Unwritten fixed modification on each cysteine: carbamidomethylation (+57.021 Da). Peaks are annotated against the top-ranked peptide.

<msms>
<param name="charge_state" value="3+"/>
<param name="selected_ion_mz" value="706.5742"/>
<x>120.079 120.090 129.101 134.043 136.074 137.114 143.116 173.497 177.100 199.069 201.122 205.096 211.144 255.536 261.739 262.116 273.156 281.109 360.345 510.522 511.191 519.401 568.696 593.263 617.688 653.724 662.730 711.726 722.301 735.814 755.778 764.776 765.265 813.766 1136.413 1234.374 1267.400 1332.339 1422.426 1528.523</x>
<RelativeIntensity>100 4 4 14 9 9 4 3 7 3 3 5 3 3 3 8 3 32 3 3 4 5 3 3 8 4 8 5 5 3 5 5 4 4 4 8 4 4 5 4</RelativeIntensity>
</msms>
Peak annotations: -
Rank 1: no confident match

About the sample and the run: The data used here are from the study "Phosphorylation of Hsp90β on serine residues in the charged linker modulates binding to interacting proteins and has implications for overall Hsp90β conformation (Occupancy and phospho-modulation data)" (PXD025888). The specimen is from Homo sapiens. The peptides were measured on Orbitrap Fusion.